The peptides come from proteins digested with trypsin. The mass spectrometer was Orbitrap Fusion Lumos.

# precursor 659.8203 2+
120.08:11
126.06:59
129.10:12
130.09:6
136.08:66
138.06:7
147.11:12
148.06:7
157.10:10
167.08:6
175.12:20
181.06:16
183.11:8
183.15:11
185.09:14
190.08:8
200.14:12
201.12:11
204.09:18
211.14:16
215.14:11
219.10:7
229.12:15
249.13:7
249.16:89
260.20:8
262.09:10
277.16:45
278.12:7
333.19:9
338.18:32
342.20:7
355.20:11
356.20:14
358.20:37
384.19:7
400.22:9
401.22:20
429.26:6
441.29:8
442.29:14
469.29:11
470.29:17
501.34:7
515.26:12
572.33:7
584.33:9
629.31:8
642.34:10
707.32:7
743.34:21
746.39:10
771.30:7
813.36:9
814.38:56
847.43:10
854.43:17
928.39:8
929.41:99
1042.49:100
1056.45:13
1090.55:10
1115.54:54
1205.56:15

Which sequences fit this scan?
IYIDANNNPER
P(correct): 90%
Close rivals: none

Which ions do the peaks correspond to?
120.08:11 n/a
126.06:59 n/a
129.10:12 n/a
130.09:6 n/a
136.08:66 Imm-Y
138.06:7 n/a
147.11:12 n/a
148.06:7 n/a
157.10:10 n/a
167.08:6 n/a
175.12:20 y1
181.06:16 n/a
183.11:8 n/a
183.15:11 n/a
185.09:14 n/a
190.08:8 n/a
200.14:12 n/a
201.12:11 ID-CO internal
204.09:18 n/a
211.14:16 n/a
215.14:11 n/a
219.10:7 n/a
229.12:15 ID internal
249.13:7 n/a
249.16:89 a2
260.20:8 n/a
262.09:10 n/a
277.16:45 b2
278.12:7 n/a
333.19:9 n/a
338.18:32 n/a
342.20:7 n/a
355.20:11 n/a
356.20:14 n/a
358.20:37 n/a
384.19:7 y3-NH3
400.22:9 n/a
401.22:20 y3
429.26:6 n/a
441.29:8 n/a
442.29:14 n/a
469.29:11 n/a
470.29:17 n/a
501.34:7 n/a
515.26:12 y4
572.33:7 n/a
584.33:9 n/a
629.31:8 y5
642.34:10 n/a
707.32:7 n/a
743.34:21 y6
746.39:10 n/a
771.30:7 n/a
813.36:9 n/a
814.38:56 y7
847.43:10 n/a
854.43:17 n/a
928.39:8 n/a
929.41:99 y8
1042.49:100 y9
1056.45:13 n/a
1090.55:10 n/a
1115.54:54 n/a
1205.56:15 y10

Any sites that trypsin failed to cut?
Missed sites: 0.

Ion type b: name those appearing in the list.
b2.

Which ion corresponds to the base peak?
Assignment for m/z 1042.49: y9, i.e. the last 9 residues (IDANNNPER), charge 1+.

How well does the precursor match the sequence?
Referenced to the computed m/z of 659.8229, the error is -4.0 ppm.